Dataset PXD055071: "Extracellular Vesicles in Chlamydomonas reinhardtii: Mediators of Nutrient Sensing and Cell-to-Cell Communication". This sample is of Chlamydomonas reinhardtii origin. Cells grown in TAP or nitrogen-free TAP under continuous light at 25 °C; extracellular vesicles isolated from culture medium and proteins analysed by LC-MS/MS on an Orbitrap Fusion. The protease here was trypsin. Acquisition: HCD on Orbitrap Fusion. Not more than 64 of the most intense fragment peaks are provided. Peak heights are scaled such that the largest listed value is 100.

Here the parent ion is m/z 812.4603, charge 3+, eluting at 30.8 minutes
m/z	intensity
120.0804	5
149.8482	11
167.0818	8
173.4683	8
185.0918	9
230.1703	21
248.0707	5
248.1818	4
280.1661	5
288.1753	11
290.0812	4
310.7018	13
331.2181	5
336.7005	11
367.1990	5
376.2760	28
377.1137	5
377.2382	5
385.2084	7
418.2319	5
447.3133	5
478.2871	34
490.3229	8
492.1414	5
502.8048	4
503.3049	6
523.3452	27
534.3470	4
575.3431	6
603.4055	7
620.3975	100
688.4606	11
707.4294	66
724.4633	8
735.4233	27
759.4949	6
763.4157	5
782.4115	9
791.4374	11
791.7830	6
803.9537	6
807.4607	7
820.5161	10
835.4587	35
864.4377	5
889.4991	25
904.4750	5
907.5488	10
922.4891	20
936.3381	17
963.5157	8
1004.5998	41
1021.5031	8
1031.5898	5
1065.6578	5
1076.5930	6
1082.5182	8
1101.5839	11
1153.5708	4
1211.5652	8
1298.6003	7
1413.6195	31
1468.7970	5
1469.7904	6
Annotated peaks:
376.2760	y1+
230.1703	intact tag
688.4606	y5+
963.5157	b6+
1076.5930	b7+
759.4949	y6+
447.3133	y2+
864.4377	b5+
Match: (tmt)-SYQQQVLSNSQALAGALAK(tmt)
Conf.: very likely
Other candidates: -
Mods: a TMT 6/10/11-plex tag on the N-terminus and a TMT 6/10/11-plex tag on K19 | Chemical formula: C101[13C]8H181N27[15N]2O33 | Mass error: +0.2 ppm | Explained intensity: 11% | Bond coverage: 7 of 18 | Protein match: Serine hydroxymethyltransferase (shmt, Q8W4V3) | Residues: 361-379 | Organism: Chlamydomonas reinhardtii